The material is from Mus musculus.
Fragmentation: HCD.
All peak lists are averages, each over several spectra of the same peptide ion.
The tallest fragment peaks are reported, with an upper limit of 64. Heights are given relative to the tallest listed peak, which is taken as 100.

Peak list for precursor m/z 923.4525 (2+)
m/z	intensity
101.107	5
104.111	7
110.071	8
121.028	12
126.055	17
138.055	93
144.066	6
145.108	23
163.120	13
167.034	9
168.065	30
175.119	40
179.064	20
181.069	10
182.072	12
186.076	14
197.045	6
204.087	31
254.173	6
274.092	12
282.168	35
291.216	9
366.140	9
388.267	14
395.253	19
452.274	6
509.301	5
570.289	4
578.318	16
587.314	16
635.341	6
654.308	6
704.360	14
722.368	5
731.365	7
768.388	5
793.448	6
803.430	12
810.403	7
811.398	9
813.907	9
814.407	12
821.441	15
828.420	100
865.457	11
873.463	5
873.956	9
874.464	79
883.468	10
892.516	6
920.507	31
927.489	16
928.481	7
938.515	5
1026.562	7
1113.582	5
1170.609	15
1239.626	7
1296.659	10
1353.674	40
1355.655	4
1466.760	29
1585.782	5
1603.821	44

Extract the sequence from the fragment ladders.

The neutral mass is 1844.890 Da for the 2+ precursor at m/z 923.4525.

Beginning at water plus a proton (19.018), read the y ions from the C-terminus:
y1 175.119: +156.101 = R
y? 587.314: +412.195 = an open gap
y? 731.365: +144.051 = possibly G + S (order not shown)
y? 828.420: +97.055 = P
y? 927.489: +99.069 = V
y? 1026.562: +99.073 = V
y? 1113.582: +87.020 = S
y? 1170.609: +57.027 = G
Gap between the last y ion and the whole peptide (MH+): 675.29 = an open gap

From the N-terminus, the b series, with one proton (1.007) as its origin:
b1 282.168: +281.161 = H with the terminal +144.10
b2 395.253: +113.085 = L/I
b3 452.274: +57.021 = G
b4 509.301: +57.027 = G

Across the two ladders, b 509.301 to the complement of y 1170.609: 167.00 = S(+79.97)

So far the sequence reads [+144.1021]-HLGGS[+79.9663]GSVVP(144.051 Da)(412.195 Da)R, with masses in place of the unread parts. Read L as L or I.

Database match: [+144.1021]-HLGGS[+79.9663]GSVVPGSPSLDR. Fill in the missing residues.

144.051: GS, 144.053 by calculation
412.195: PSLD, 412.196 by calculation
Peptide mass: 1844.890 Da (calculated).

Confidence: confident, 98%
Interpreted peaks: 828.420 -> y8+ | 874.464 -> prec-H3PO4++ | 175.119 -> y1+ | 1353.674 -> y15-H3PO4+ | 282.168 -> b1+ | 920.507 -> b9-H3PO4+ | 1466.760 -> y16-H3PO4+ | 145.108 -> whole tag | 395.253 -> b2+ | 587.314 -> y5+ | 927.489 -> y9+ | 578.318 -> b5-H3PO4+ | 821.441 -> b8-H3PO4+ | 1170.609 -> y12+ | 1296.659 -> y14-H3PO4+ | 811.398 -> y8-NH3+ | 110.071 -> H immonium | 1239.626 -> y13-H3PO4+ | 928.481 -> y9+ 13C | 810.403 -> y8-H2O+ | 731.365 -> y7+ | 1026.562 -> y10+ | 254.173 -> a1+ | 452.274 -> b3+ | 635.341 -> b6-H3PO4+ | 509.301 -> b4+ | 1113.582 -> y11+ | 570.289 -> y5-NH3+